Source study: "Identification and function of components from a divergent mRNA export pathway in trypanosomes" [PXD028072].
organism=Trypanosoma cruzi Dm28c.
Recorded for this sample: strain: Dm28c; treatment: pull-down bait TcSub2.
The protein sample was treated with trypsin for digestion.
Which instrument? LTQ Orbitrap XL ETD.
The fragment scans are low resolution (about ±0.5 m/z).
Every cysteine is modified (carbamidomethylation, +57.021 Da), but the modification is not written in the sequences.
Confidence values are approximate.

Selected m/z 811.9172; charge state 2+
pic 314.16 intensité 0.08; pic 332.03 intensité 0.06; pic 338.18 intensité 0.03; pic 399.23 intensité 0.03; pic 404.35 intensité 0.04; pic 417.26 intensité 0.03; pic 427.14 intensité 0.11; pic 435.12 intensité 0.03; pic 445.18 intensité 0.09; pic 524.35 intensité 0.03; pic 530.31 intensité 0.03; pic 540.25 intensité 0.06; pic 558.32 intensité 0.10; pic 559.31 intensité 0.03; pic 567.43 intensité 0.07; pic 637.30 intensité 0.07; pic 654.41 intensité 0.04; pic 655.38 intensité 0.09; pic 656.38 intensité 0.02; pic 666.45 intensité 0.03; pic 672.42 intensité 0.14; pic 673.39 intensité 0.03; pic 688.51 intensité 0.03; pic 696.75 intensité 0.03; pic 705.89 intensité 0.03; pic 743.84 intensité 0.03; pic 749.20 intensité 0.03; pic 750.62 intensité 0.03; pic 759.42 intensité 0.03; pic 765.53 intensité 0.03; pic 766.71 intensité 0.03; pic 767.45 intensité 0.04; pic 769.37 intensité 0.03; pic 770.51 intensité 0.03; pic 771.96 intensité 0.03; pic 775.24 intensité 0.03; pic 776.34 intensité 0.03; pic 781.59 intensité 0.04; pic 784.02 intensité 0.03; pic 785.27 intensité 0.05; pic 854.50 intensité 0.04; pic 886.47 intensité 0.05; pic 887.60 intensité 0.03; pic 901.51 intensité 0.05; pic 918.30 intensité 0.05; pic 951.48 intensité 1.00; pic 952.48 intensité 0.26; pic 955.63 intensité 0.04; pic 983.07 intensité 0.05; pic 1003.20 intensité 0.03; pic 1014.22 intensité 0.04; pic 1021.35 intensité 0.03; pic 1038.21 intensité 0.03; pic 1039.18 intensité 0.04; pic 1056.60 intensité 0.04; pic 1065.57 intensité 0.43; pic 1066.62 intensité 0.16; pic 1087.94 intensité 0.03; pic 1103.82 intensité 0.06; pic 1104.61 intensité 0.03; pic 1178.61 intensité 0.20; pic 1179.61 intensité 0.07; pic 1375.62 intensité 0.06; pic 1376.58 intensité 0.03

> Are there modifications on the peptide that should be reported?
No.

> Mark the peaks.
y4 = 404.35, y5 +Y = 567.43, y6 +V = 666.45, y7 +T = 767.45, y8 +S = 854.50, y9 +P = 951.48, y10 +N = 1065.57, y11 +L = 1178.61, b3 +DDT = 332.03, b4 +I = 445.18, b5 +L = 558.32, b6 +N = 672.42, b7 +P = 769.37, b10 +STV = 1056.60, b13 +YGV = 1375.62, b3-H2O = 314.16, b4-H2O = 427.14, b5-H2O = 540.25, b6-H2O = 654.41, b6-NH3 = 655.38, a4 = 417.26, a5 = 530.31, b5 M+1 = 559.31, b6-NH3 M+1 = 656.38, b6 M+1 = 673.39, y9 M+1 = 952.48, y10 M+1 = 1066.62, y11 M+1 = 1179.61, b13 M+1 = 1376.58

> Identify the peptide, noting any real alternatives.
* DDTILNPSTVYGVTK, secure, 99%

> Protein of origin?
dTDP-glucose 4,6-dehydratase (TCDM_01461, V5BU59), residues 145 to 159.

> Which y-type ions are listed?
y4, y5, y6, y7, y8, y9, y10 and y11.

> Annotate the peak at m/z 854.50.
For m/z 854.50, the assignment is y8: the last 8 residues (STVYGVTK), charge 1+.

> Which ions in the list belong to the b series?
b3, b4, b5, b6, b7, b10 and b13.